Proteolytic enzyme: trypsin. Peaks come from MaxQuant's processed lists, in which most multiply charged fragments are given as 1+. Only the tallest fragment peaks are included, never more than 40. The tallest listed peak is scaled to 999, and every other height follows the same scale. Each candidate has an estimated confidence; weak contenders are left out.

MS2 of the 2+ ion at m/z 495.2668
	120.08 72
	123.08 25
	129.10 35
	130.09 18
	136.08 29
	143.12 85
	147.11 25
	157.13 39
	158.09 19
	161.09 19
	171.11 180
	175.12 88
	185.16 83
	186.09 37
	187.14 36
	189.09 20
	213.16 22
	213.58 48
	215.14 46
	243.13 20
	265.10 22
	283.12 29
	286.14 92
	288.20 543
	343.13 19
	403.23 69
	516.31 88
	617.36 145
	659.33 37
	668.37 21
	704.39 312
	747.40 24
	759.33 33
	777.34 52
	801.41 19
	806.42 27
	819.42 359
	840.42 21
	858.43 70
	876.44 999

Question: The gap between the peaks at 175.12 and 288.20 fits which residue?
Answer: It works out to 113.08, which fits leucine or isoleucine (L/I) (residue mass 113.08).

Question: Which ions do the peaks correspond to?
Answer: y1+ 175.12, y2+ 288.20, y3+ 403.23, y4+ 516.31, y5+ 617.36, y6+ 704.39, y7+ 819.42, y8+ 876.44, b2+ 171.11, b3+ 286.14, y1-NH3+ 158.09, y7-H2O+ 801.41, y8-H2O+ 858.43, a2+ 143.12, int. ST-CO 161.09, int. TL-CO 187.14, int. ST 189.09, int. TL 215.14

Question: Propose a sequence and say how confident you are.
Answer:
1. IGDSTLDLR: 99%

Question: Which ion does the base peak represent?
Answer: m/z 876.44 corresponds to y8+, i.e. the last 8 residues (GDSTLDLR), charge 1+.

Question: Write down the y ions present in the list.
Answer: y1, y2, y3, y4, y5, y6, y7 and y8.